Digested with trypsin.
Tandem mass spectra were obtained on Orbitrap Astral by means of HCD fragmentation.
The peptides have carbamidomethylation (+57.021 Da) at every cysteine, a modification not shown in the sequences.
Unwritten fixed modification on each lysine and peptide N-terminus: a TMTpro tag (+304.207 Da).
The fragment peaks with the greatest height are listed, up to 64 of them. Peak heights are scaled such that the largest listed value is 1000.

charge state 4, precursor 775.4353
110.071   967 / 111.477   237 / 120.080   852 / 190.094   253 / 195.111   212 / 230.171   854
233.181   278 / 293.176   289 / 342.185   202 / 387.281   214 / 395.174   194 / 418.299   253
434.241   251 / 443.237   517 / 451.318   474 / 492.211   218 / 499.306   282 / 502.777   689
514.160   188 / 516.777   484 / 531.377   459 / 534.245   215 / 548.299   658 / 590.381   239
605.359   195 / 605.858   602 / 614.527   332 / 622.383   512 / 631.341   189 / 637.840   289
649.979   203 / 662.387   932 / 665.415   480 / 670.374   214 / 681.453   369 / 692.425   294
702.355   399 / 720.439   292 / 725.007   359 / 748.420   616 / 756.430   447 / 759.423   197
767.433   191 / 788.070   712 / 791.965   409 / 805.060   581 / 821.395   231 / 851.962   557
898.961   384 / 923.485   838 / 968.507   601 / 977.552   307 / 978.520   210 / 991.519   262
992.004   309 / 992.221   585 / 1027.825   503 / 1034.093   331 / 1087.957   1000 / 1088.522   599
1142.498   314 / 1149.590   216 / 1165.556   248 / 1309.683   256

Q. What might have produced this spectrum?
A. NELSHFLEEIKEQEVVDK
Confidence in the match: 0.99

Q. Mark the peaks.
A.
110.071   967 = H immonium / 111.477   237 = n/a / 120.080   852 = F immonium / 190.094   253 = n/a / 195.111   212 = n/a / 230.171   854 = n/a
233.181   278 = n/a / 293.176   289 = n/a / 342.185   202 = n/a / 387.281   214 = n/a / 395.174   194 = n/a / 418.299   253 = n/a
434.241   251 = b5-H2O++ / 443.237   517 = b5++ / 451.318   474 = y1 / 492.211   218 = n/a / 499.306   282 = n/a / 502.777   689 = y6-NH3++
514.160   188 = n/a / 516.777   484 = b6++ / 531.377   459 = n/a / 534.245   215 = n/a / 548.299   658 = b2 / 590.381   239 = n/a
605.359   195 = n/a / 605.858   602 = n/a / 614.527   332 = n/a / 622.383   512 = n/a / 631.341   189 = n/a / 637.840   289 = b8++
649.979   203 = n/a / 662.387   932 = n/a / 665.415   480 = y3 / 670.374   214 = n/a / 681.453   369 = n/a / 692.425   294 = n/a
702.355   399 = b9++ / 720.439   292 = n/a / 725.007   359 = n/a / 748.420   616 = b4 / 756.430   447 = n/a / 759.423   197 = n/a
767.433   191 = n/a / 788.070   712 = n/a / 791.965   409 = y8++ / 805.060   581 = n/a / 821.395   231 = n/a / 851.962   557 = n/a
898.961   384 = n/a / 923.485   838 = n/a / 968.507   601 = n/a / 977.552   307 = y11++ / 978.520   210 = n/a / 991.519   262 = n/a
992.004   309 = n/a / 992.221   585 = n/a / 1027.825   503 = n/a / 1034.093   331 = y12++ / 1087.957   1000 = n/a / 1088.522   599 = n/a
1142.498   314 = n/a / 1149.590   216 = n/a / 1165.556   248 = n/a / 1309.683   256 = n/a

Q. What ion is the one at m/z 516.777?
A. Identity of m/z 516.777: b6++ - the first 6 residues (NELSHF), charge 2+.

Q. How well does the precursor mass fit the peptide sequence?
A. Calculation gives m/z 775.4352, hence an error of +0.1 ppm.

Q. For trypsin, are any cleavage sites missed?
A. 1 missed: after K11.